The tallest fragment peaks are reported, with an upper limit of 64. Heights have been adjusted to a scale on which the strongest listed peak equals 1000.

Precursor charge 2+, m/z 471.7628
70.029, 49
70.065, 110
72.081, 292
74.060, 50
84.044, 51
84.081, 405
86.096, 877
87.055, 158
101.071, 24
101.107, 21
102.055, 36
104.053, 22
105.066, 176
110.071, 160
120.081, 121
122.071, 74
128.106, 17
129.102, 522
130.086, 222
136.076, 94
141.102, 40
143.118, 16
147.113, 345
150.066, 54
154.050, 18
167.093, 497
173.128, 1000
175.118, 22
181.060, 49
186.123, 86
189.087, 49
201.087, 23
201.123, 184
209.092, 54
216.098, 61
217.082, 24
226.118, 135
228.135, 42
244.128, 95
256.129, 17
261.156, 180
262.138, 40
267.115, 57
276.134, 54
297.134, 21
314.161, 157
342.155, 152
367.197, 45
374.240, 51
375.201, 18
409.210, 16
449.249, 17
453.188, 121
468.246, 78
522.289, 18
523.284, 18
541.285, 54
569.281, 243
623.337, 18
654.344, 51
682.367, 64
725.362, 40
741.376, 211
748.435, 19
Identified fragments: 72.081: imm V, 84.044: imm Q-NH3, 84.081: imm K-NH3, 86.096: imm L/I, 87.055: imm N, 101.071: imm Q, 101.107: imm K, 110.071: imm H, 120.081: imm F, 129.102: y1-H2O, 130.086: y1-NH3, 147.113: y1, 167.093: a1, 228.135: internal-QV, 244.128: y2-NH3, 261.156: y2, 276.134: internal-FQ, 314.161: a2, 342.155: b2, 374.240: y3, 375.201: internal-FQV, 453.188: b3-NH3, 541.285: a4, 569.281: b4, 682.367: b5, 748.435: y6
Peptide call: (+57.02)-HFQVLNK - 65%; else H(+57.02)FQVLNK - 25%
Neutral mass: 941.511 Da

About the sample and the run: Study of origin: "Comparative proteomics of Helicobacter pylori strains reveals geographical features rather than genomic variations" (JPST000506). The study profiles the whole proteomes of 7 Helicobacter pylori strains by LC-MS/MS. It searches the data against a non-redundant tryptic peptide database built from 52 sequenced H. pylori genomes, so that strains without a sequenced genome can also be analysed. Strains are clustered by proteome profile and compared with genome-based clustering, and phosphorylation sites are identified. Sample conditions: organism: Helicobacter pylori. Protease used: trypsin.